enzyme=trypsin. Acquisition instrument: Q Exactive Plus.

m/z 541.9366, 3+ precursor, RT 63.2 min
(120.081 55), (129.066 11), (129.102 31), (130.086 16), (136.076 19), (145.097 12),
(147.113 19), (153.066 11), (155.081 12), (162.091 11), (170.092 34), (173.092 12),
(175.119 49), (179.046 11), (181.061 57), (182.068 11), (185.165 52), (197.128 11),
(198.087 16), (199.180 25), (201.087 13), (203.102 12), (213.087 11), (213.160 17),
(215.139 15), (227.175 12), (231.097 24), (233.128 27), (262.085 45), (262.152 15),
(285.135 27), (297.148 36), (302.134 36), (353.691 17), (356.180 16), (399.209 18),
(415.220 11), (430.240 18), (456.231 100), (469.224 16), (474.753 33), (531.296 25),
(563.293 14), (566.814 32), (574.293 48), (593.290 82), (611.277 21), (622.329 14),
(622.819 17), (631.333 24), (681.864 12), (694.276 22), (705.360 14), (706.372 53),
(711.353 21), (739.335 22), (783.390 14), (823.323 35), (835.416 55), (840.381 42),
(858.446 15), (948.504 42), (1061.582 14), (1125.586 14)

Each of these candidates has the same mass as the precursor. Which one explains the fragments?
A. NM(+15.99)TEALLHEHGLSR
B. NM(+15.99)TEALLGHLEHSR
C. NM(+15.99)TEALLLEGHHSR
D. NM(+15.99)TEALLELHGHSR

Option D. The b and y ion matches total 11 for A, 12 for B, 14 for C and 17 for D.

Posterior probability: 99%
Fragment assignments: 173.092: internal-EA-CO | 175.119: y1 | 198.087: b2-CH4SO | 199.180: internal-LL-CO | 201.087: internal-EA | 203.102: internal-TE-CO | 213.087: internal-TE-H2O | 227.175: internal-LL | 231.097: internal-TE | 262.085: b2 | 262.152: y2 | 297.148: y5++ | 302.134: internal-TEA | 353.691: y6++ | 399.209: y3 | 415.220: internal-TEAL | 456.231: y4 | 474.753: y8++ | 531.296: y9++ | 566.814: y10++ | 593.290: y5 | 622.329: y11-H2O++ | 622.819: y11-NH3++ | 631.333: y11++ | 681.864: y12++ | 706.372: y6 | 835.416: y7 | 948.504: y8 | 1061.582: y9